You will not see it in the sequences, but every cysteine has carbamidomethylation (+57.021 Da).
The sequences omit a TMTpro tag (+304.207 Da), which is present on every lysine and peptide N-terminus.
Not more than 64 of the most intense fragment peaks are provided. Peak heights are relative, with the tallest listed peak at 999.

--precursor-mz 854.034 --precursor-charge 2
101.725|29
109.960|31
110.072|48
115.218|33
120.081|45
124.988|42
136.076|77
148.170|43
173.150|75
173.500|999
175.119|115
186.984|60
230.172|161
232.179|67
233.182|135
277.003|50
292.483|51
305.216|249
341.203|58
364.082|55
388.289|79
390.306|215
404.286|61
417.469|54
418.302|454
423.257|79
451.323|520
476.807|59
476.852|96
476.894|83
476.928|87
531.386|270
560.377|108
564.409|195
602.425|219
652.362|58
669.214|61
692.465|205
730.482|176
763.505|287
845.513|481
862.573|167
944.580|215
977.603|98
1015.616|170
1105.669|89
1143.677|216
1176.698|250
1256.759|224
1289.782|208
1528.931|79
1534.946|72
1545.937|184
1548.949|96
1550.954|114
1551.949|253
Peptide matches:
- ILAQDVAQLK (prob. 0.90)
Modified residues: only the fixed ones | Elemental formula: C65[13C]14H137N15[15N]4O21 | Share of listed intensity explained: 56% | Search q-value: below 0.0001 | Organism: Mus musculus | Observed mass: 1706.053 Da | Order not shown by the fragments: none
Fragment matches: {"tag ion": 305.22, "a(1)": 390.31, "b(1)": 418.30, "y(1)": 451.32, "b(2)": 531.39, "y(2)": 564.41, "b(3)": 602.43, "y(3)": 692.47, "b(4)": 730.48, "y(4)": 763.51, "b(5)": 845.51, "y(5)": 862.57, "b(6)": 944.58, "y(6)": 977.60, "b(7)": 1015.62, "y(7)": 1105.67, "b(8)": 1143.68, "y(8)": 1176.70, "b(9)": 1256.76, "y(9)": 1289.78}

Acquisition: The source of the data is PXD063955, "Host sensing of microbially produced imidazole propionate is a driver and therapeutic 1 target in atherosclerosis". Sample: Mus musculus. The enzyme used for digestion was trypsin. The measurements used Orbitrap Fusion as the mass spectrometer and HCD for fragmentation.